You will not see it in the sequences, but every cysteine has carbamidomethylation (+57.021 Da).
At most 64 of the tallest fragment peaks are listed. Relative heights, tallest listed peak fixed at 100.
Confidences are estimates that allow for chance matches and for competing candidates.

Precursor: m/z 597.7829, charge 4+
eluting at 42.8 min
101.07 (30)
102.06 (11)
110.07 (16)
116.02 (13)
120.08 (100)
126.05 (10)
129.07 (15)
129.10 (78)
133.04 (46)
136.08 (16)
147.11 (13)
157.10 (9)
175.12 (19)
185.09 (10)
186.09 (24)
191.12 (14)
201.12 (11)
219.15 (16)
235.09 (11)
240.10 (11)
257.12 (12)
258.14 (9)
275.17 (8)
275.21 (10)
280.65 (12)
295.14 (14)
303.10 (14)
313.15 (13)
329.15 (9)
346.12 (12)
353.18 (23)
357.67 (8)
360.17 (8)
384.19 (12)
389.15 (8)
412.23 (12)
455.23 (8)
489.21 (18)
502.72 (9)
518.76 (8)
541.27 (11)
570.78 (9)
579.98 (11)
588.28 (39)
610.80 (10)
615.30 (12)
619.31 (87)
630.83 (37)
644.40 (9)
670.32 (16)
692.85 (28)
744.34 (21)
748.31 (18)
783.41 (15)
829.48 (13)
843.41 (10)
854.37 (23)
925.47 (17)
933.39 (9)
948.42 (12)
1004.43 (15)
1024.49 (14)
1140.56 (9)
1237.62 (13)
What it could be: {"KACEVCGQAFPSQAALEEHQK": 0.99}
Formula: C100H158N30O34S2
Explained intensity: 66%
Bond coverage: 14 of 20
Taxon: Homo sapiens
Observed mass: 2387.102 Da
Stretches of unproven order: K1-C3, G7-Q8, S12-Q13, A14-L16
Annotation:
  147.11 y_1
  275.17 y_2
  412.23 y_3
  541.27 y_4
  670.32 y_5
  925.47 y_8
  1140.56 y_10
  570.78 y_10^2
  1237.62 y_11
  619.31 y_11^2
  692.85 y_12^2
  360.17 b_3
  489.21 b_4
  588.28 b_5
  748.31 b_6
  933.39 b_8
  1004.43 b_9
  502.72 b_9^2
  129.10 y_1-H2O
  258.14 y_2-NH3
  518.76 y_9-NH3^2
  610.80 y_11-NH3^2
  157.10 internal-PS-CO
  185.09 internal-PS
  186.09 internal-GQ
  257.12 internal-GQA
  295.14 internal-PSQ-H2O
  313.15 internal-PSQ
  346.12 internal-CGQ
  384.19 internal-PSQA
  389.15 internal-CEV
  455.23 internal-PSQAA
  101.07 Imm-Q
  102.06 Imm-E
  110.07 Imm-H
  120.08 Imm-F
  133.04 Imm-C(cam)

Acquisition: Sample source (organism): Homo sapiens. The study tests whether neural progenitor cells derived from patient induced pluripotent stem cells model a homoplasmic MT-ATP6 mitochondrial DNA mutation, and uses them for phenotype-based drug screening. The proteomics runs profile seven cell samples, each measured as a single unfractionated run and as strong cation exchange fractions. Cell proteome digests analysed on a Q Exactive Plus, either as one unfractionated run or after strong cation exchange (SCX) peptide fractionation. Experimental condition: method: strong cation exchange fractionation; extract: strong cation exchange peptide fraction; fraction: SCX fraction 5. Proteins were subjected to digestion with trypsin. Fragment ions were generated by HCD.